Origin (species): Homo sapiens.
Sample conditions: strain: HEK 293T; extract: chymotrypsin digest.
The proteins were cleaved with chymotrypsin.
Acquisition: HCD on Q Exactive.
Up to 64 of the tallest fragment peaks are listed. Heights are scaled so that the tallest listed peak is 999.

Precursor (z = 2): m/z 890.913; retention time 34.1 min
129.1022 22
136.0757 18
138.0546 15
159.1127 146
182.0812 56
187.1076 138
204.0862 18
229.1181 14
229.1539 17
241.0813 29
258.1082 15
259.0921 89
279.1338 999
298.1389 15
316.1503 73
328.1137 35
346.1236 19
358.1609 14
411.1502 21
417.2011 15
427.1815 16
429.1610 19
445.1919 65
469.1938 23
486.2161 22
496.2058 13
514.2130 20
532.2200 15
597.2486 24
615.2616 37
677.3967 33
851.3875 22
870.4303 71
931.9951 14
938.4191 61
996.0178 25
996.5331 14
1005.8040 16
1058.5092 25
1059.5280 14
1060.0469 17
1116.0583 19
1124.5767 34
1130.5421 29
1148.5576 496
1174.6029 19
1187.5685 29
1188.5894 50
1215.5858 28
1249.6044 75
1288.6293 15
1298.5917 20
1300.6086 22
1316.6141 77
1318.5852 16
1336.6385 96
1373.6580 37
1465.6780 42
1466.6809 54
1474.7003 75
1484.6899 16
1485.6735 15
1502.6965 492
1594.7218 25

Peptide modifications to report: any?
None.

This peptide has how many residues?
Number of residues: 16.

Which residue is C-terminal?
Tyrosine, written Y.

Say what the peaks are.
182.0812 y1, 279.1338 y2, 851.3875 y7, 938.4191 y8, 1148.5576 y10, 1249.6044 y11, 1336.6385 y12, 1465.6780 y13, 1594.7218 y14, 187.1076 b2, 316.1503 b3, 445.1919 b4, 532.2200 b5, 1215.5858 b11, 1373.6580 b13, 1502.6965 b14, 1130.5421 y10-18, 298.1389 b3-18, 427.1815 b4-18, 514.2130 b5-18, 615.2616 b6-18, 1484.6899 b14-18, 1485.6735 b14-17, 159.1127 a2, 417.2011 a4, 1474.7003 a14, 229.1181 internal-VE, 241.0813 internal-EE-18, 259.0921 internal-EE, 328.1137 internal-EES-18, 346.1236 internal-EES, 358.1609 internal-VEE, 136.0757 Y immonium, 1466.6809 y13 isotope

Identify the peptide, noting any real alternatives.
SVEESTPISRETGEPY [99%]

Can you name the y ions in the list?
y1, y2, y7, y8, y10, y11, y12, y13 and y14.

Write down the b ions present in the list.
b2, b3, b4, b5, b11, b13 and b14.

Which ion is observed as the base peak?
mz=279.1338; ion=y2; description=the last 2 residues (PY), charge 1+